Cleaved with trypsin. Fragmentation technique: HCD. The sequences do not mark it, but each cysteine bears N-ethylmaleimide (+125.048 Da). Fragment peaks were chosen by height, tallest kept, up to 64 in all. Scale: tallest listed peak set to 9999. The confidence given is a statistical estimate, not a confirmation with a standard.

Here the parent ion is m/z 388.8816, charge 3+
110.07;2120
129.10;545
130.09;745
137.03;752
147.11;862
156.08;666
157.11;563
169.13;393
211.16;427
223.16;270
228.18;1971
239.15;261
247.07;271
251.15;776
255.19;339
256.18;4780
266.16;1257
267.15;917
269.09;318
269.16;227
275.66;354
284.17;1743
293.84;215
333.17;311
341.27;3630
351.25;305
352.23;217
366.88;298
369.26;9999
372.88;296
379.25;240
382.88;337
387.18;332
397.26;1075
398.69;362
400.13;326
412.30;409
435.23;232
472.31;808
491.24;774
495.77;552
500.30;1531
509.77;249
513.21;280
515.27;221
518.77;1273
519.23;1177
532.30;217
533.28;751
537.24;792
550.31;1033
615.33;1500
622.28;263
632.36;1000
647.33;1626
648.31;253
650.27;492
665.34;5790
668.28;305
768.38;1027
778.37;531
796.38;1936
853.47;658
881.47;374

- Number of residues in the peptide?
  Number of residues: 9.

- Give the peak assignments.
  b3 at 369.26, y5 at 665.34, b2 at 256.18, a3 at 341.27, Imm-H at 110.07, a2 at 228.18, y6 at 796.38, y2 at 284.17, y5-H2O at 647.33, b4 at 500.30, b5 at 615.33, y2-H2O at 266.16, internal DH[Oxidation]IH at 519.23, y3 at 397.26, y4 at 550.31, b6 at 768.38, y2-NH3 at 267.15, y1 at 147.11, a4 at 472.31, internal IH at 251.15, y4-NH3 at 533.28, y1-NH3 at 130.09, a7 at 853.47, y1-H2O at 129.10, y6-H2O at 778.37, b7 at 881.47, y6^2 at 398.69, y4^2 at 275.66, precursor-H2O^3 at 382.88, internal MDH[Oxidation] at 400.13, internal DH[Oxidation] at 269.09, y5^2 at 333.17, b3-H2O at 351.25, internal LMDH[Oxidation] at 513.21, internal MD at 247.07, internal IH-CO at 223.16, b2-NH3 at 239.15, y5-NH3 at 648.31, b8^2 at 509.77, y3-H2O at 379.25, y4-H2O at 532.30, b3-NH3 at 352.23

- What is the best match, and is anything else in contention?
  1. RVLMDH[Oxidation]IHK (confidence 99%)

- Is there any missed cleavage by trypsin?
  Uncut after R1; total 1.

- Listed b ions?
  b2, b3, b4, b5, b6, b7 and b8.